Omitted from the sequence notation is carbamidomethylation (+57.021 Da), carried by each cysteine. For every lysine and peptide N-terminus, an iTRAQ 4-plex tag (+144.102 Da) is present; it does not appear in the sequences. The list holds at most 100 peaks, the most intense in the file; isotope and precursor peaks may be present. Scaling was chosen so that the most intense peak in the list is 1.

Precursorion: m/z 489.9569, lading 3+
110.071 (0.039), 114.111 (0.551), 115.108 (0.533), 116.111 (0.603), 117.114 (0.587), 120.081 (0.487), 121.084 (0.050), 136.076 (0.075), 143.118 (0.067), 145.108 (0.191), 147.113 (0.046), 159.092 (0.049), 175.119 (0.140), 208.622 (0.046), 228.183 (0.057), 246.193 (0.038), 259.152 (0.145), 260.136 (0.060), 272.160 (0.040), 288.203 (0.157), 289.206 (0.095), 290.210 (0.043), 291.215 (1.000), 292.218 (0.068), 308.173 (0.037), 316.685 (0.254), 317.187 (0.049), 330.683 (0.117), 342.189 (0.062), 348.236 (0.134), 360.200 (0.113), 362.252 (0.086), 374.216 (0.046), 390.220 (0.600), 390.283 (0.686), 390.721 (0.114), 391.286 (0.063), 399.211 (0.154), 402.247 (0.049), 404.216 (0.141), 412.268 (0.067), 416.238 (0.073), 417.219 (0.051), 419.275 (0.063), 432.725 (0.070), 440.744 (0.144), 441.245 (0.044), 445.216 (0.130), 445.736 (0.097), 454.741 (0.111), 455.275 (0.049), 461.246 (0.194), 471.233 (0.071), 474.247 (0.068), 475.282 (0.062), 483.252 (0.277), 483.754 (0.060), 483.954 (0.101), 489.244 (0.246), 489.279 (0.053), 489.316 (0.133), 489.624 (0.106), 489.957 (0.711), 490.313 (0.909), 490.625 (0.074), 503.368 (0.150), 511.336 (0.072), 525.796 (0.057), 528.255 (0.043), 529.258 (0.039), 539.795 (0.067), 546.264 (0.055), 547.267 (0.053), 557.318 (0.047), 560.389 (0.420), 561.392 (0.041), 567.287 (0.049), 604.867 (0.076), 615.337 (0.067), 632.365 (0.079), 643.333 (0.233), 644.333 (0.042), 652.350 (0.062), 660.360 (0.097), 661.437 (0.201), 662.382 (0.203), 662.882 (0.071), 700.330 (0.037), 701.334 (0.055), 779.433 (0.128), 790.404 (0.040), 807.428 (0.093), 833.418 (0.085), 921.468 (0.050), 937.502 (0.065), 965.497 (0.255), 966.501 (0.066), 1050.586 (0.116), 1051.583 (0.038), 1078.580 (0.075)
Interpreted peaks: {"291.215": "y(1)", "390.283": "y(2)", "503.368": "y(3)", "560.389": "y(4)", "661.437": "y(5)", "604.867": "y(9)^2", "260.136": "b(1)", "416.238": "b(2)", "208.622": "b(2)^2", "660.360": "b(4)", "330.683": "b(4)^2", "807.428": "b(5)", "404.216": "b(5)^2", "454.741": "b(6)^2", "965.497": "b(7)", "483.252": "b(7)^2", "1078.580": "b(8)", "539.795": "b(8)^2", "399.211": "b(2)-NH3", "643.333": "b(4)-NH3", "790.404": "b(5)-NH3", "445.736": "b(6)-H2O^2", "474.247": "b(7)-H2O^2", "632.365": "a(4)", "779.433": "a(5)", "937.502": "a(7)", "1050.586": "a(8)", "483.954": "precursor-H2O^3", "489.957": "precursor^3", "272.160": "internal TGL", "120.081": "immonium F", "145.108": "cleaved tag", "114.111": "tag reporter", "115.108": "tag reporter", "116.111": "tag reporter", "117.114": "tag reporter", "121.084": "immonium F iso1", "292.218": "y(1) iso1", "391.286": "y(2) iso1", "483.754": "b(7)^2 iso1", "561.392": "y(4) iso1", "644.333": "b(4)-NH3 iso1", "966.501": "b(7) iso1", "1051.583": "a(8) iso1"}
Candidate: DRPFFTGLVK
ID confidence: 99%
Could also be: none
Modified residues: only the fixed ones
Chemical formula: C64[13C]6H110N16[15N]2O16
Calculated monoisotopic mass: 1466.8489 Da
Matched intensity: 60%
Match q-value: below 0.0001
Neutral mass: 1466.849 Da
Stretches of unproven order: P3-F4

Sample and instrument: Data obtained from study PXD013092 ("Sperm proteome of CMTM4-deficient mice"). The sample was taken from Mus musculus. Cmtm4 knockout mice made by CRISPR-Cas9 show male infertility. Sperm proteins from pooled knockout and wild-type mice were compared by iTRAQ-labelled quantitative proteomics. The peptides come from proteins digested with trypsin. Tandem mass spectra were obtained on Q Exactive.